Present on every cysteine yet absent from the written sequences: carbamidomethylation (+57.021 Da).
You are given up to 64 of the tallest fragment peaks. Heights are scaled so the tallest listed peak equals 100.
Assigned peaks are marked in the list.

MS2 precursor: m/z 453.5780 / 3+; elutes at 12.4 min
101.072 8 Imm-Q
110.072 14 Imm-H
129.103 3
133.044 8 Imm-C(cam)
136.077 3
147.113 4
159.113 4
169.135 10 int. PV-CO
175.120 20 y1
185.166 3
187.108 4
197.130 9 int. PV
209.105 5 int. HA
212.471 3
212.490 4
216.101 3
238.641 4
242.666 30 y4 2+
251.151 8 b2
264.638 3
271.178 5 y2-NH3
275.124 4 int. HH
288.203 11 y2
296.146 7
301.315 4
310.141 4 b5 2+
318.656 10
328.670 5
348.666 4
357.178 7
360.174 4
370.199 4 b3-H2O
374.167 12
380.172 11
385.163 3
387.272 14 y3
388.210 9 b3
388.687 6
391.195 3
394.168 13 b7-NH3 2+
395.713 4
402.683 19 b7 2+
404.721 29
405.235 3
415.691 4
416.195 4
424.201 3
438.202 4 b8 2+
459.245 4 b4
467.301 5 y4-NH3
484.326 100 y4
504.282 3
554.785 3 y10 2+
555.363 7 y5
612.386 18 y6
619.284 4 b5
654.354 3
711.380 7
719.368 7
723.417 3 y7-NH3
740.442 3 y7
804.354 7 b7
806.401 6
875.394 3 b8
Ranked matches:
1. LHHACQGAPVLR | firm, 99%
Mods: only the fixed ones
Theoretical neutral mass: 1357.7037 Da
Intensity explained: 66%
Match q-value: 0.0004
Source protein: Fibroblast growth factor-binding protein 2 (FGFBP2, Q9BYJ0)
Protein positions: 102-113
Protein's organism: Homo sapiens

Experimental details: Species of origin: Homo sapiens. Sample details: material: articular cartilage; clinical group: normal (Collins grade 0-1); treatment: no treatment; time: 21 days culture; medium: low-glucose phenol red-free DMEM. Proteolysis: trypsin. The fragmentation method was HCD, and the measurements were made on Q Exactive HF-X.